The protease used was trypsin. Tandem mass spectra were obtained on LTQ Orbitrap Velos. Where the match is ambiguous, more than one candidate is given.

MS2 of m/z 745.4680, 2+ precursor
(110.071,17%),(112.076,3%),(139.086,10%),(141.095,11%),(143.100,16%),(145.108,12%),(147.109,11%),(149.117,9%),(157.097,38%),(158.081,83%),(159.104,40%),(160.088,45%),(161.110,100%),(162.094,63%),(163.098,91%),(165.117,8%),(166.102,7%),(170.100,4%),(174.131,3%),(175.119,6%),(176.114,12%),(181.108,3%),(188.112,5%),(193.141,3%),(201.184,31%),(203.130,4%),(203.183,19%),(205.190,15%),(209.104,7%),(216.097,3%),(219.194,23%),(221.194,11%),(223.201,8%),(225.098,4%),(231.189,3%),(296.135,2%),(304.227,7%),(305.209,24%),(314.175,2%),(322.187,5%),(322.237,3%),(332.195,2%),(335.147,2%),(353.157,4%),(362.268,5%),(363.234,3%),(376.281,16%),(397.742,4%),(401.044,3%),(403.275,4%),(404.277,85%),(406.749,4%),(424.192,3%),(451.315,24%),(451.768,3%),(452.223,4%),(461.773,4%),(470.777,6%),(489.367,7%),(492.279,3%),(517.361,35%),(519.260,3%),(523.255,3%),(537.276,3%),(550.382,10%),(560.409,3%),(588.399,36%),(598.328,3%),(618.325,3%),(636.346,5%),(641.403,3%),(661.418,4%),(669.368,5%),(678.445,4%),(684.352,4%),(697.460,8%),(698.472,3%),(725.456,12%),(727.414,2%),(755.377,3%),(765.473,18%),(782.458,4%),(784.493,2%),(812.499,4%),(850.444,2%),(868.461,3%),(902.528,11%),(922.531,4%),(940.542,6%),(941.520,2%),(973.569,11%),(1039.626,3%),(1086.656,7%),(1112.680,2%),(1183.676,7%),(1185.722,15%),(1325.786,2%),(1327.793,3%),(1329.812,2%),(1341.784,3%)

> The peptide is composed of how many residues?
8 residues in total.

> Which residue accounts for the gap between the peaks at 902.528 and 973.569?
Difference 71.041, in line with alanine (A) (residue mass 71.037).

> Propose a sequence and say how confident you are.
[iTRAQ8plex]-VIAHSQVK[iTRAQ8plex]
Assignment confidence: high
Also possible: nothing close

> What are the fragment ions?
| m/z | ion |
|---|---|
| 451.315 | y1 |
| 550.382 | y2 |
| 678.445 | y3 |
| 765.473 | y4 |
| 902.528 | y5 |
| 451.768 | y5^2 |
| 973.569 | y6 |
| 1086.656 | y7 |
| 404.277 | b1 |
| 517.361 | b2 |
| 588.399 | b3 |
| 725.456 | b4 |
| 363.234 | b4^2 |
| 812.499 | b5 |
| 406.749 | b5^2 |
| 940.542 | b6 |
| 470.777 | b6^2 |
| 1039.626 | b7 |
| 661.418 | y3-NH3 |
| 397.742 | b5-H2O^2 |
| 922.531 | b6-H2O |
| 461.773 | b6-H2O^2 |
| 376.281 | a1 |
| 489.367 | a2 |
| 560.409 | a3 |
| 697.460 | a4 |
| 784.493 | a5 |
| 296.135 | AHS internal |
| 322.187 | IAH internal |
| 335.147 | HSQ-H2O internal |
| 353.157 | HSQ internal |
| 424.192 | AHSQ internal |
| 452.223 | HSQV internal |
| 110.071 | immonium H |
| 305.209 | whole tag |

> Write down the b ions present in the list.
b1, b2, b3, b4, b5, b6 and b7.

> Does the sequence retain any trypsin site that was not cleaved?
There are none.

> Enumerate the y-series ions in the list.
y1, y2, y3, y4, y5, y6 and y7.

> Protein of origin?
60S ribosomal protein L3 (PHATR_13361, B5Y405), residues 160 to 167.